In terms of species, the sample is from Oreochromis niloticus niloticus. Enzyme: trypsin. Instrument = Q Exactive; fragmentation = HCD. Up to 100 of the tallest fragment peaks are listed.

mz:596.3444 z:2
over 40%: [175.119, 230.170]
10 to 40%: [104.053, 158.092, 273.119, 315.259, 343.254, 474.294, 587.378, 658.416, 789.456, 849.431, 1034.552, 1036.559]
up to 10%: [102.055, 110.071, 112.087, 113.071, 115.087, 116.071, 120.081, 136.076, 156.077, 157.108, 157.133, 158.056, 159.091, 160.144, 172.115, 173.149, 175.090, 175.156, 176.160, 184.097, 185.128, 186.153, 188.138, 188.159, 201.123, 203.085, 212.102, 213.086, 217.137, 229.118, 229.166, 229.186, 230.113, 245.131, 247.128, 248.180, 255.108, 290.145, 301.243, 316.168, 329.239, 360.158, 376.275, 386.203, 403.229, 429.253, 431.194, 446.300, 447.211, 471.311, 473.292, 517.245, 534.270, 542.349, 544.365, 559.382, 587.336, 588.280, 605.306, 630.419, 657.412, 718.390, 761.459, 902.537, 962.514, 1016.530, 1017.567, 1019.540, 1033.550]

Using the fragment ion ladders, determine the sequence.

With m/z 596.3444 and charge 2+, the precursor has a neutral mass of 1190.674 Da.

The y series is read from the C-terminus and starts from water plus a proton (19.018):
y1 175.119: +156.101 = R
y2 290.145: +115.026 = D
y3 403.229: +113.084 = L/I
y4 534.270: +131.041 = M
y5 605.306: +71.036 = A
y6 718.390: +113.084 = L/I
y7 849.431: +131.041 = M
Step from the last y ion to MH+: 342.25 = L/I with the terminal +229.16

b series, read from the N-terminus, beginning at a proton (1.007):
b1 343.254: +342.247 = L/I with the terminal +229.16
b2 474.294: +131.040 = M
b3 587.378: +113.084 = L/I
b4 658.416: +71.038 = A
b5 789.456: +131.040 = M
b6 902.537: +113.081 = L/I
b7 1017.567: +115.030 = D
End of the b ladder to MH+ - H2O: 156.10 = R

[+229.1629]-IMIAMLDR, calculated mass 1190.672 Da, is the peptide that was matched. Caveat: nothing in these steps tells L from I.

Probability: 99%
Peak annotations:
104.053: Imm-M
112.087: Imm-R-NH3
157.108: y_1-H2O+
157.133: int(IA-CO)
158.092: y_1-NH3+
175.090: int(AM-CO)
175.119: y_1+
185.128: int(IA)
201.123: int(LD-CO)
203.085: int(AM)
217.137: int(MI-CO)
229.118: int(LD)
230.170: tag ion
245.131: int(MI)
273.119: y_2-NH3+
290.145: y_2+
315.259: a_1+
316.168: int(MIA)
343.254: b_1+
360.158: int(MLD)
386.203: y_3-NH3+
403.229: y_3+
429.253: int(IAML)
431.194: int(AMLD)
446.300: a_2+
447.211: int(MIAM)
474.294: b_2+
517.245: y_4-NH3+
534.270: y_4+
559.382: a_3+
587.336: precursor-H2O++
587.378: b_3+
588.280: y_5-NH3+
605.306: y_5+
630.419: a_4+
658.416: b_4+
718.390: y_6+
761.459: a_5+
789.456: b_5+
849.431: y_7+
902.537: b_6+
1017.567: b_7+